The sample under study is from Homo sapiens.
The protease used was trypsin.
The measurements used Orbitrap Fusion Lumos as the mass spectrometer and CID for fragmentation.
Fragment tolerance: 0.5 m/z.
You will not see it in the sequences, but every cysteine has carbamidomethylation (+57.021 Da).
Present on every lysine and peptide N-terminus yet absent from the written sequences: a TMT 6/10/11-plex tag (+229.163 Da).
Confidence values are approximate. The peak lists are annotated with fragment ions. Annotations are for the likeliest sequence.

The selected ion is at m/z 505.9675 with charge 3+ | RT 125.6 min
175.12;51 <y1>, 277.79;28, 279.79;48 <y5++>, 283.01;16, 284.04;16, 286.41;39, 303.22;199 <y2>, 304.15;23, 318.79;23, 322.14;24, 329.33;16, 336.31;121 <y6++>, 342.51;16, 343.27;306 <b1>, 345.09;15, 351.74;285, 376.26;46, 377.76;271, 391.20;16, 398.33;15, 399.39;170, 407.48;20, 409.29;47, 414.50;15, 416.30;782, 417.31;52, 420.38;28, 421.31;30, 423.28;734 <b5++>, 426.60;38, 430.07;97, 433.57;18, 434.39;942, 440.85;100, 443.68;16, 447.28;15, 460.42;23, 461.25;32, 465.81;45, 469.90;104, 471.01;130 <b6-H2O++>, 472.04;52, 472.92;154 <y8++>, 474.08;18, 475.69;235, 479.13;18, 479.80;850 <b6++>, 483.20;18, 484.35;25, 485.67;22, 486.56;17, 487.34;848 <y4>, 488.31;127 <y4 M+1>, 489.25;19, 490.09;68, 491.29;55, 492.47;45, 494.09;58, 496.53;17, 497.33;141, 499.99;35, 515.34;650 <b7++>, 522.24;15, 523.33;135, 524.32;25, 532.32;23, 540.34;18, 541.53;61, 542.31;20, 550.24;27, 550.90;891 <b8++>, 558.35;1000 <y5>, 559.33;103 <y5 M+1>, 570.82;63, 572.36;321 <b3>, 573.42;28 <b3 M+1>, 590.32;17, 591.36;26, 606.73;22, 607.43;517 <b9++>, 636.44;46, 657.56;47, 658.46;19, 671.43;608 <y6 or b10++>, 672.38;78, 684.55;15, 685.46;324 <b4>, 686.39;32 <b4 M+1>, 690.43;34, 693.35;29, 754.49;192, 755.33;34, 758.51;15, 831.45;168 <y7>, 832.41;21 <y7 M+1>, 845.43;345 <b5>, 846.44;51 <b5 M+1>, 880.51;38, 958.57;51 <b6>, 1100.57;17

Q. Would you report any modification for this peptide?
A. Modifications to report: none.

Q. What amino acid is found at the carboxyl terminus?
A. Residue: arginine (R).

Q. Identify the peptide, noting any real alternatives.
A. ITQLCLAAIQR
Probability: 99%
Other possibilities: none close

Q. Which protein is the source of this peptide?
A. Protein MON2 homolog (MON2, Q7Z3U7), residues 82 to 92.

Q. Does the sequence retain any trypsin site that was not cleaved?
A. Missed cleavages: none.

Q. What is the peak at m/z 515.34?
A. What appears at m/z 515.34 is b7++, namely the first 7 residues (ITQLCLA), charge 2+.